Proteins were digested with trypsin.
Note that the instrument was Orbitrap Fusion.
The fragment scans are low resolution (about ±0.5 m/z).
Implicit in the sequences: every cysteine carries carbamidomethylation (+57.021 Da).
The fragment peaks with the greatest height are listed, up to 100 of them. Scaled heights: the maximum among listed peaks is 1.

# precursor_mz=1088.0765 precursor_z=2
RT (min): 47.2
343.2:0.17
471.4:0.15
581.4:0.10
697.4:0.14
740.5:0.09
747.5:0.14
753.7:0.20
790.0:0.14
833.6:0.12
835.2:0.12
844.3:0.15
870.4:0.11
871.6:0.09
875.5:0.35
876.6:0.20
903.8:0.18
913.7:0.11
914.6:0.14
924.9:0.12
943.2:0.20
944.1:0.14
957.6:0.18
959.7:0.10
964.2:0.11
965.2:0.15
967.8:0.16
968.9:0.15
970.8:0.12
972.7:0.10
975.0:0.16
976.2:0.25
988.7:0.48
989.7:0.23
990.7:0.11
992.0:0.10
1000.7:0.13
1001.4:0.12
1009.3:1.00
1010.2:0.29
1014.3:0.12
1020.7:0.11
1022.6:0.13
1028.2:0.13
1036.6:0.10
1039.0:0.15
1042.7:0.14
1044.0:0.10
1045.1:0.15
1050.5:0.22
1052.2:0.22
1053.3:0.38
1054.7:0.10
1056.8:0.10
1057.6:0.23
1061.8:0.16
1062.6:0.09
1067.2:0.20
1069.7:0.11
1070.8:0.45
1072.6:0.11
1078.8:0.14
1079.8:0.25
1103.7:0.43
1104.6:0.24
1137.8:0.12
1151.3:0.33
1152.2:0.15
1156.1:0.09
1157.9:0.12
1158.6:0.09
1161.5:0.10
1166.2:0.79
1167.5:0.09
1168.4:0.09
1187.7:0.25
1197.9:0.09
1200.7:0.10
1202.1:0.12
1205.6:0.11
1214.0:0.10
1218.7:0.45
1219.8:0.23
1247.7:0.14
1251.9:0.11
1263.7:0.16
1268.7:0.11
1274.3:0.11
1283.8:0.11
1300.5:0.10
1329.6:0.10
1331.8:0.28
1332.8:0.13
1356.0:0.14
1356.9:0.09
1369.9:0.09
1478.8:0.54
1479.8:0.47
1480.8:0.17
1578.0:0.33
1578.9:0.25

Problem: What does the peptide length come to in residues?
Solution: The peptide is 20 residues long.

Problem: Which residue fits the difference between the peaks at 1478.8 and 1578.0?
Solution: Taking the difference yields 99.2, in agreement with valine (V), residue mass 99.1.

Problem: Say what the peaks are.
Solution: 343.2 is y3; 471.4 is y4; 581.4 is b6-NH3; 697.4 is b7; 747.5 is y6; 875.5 is y8; 876.6 is y8 M+1; 957.6 is b9; 988.7 is y9; 989.7 is y9 M+1; 1009.3 is y18++; 1072.6 is b10; 1103.7 is y10; 1104.6 is y10 M+1; 1200.7 is y11-H2O; 1218.7 is y11; 1219.8 is y11 M+1; 1331.8 is y12; 1332.8 is y12 M+1; 1478.8 is y13; 1479.8 is y13 M+1; 1578.0 is y14; 1578.9 is y14 M+1

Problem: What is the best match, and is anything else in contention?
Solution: ASPNEVVFLDDIGAYLKPAR (prob. 0.99)

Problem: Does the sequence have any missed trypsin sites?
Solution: No site was missed.

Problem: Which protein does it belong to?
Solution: Bifunctional epoxide hydrolase 2 (EPHX2, F7C407), residues 175 to 194.